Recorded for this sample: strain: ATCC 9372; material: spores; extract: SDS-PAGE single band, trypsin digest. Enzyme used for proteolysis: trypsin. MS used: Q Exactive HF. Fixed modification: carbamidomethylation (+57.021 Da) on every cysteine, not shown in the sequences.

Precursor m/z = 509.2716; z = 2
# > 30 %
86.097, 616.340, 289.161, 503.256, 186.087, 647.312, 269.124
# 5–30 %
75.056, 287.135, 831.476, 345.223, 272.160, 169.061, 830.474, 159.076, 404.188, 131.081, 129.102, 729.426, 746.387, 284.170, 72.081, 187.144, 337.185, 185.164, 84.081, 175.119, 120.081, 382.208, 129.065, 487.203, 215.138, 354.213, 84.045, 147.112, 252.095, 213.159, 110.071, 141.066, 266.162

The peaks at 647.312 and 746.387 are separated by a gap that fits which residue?
Peak-to-peak difference 99.075; matches valine (V), residue mass 99.068.

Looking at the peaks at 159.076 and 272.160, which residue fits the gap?
That is a gap of 113.084, so it matches leucine or isoleucine (L/I) (residue mass 113.084).

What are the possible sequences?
{"SALVTFDHK": 0.99}

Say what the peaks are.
{"72.08": "imm V", "84.08": "imm K-NH3", "86.10": "imm L/I", "110.07": "imm H", "120.08": "imm F", "129.10": "y1-H2O", "131.08": "a2", "141.07": "b2-H2O", "147.11": "y1", "159.08": "b2", "266.16": "y2-H2O", "272.16": "b3", "284.17": "y2", "647.31": "y5", "746.39": "y6"}

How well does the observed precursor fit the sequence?
The error is -0.4 ppm relative to the theoretical m/z of 509.2718.

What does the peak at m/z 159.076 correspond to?
m/z 159.076 is b2: the first 2 residues (SA), charge 1+.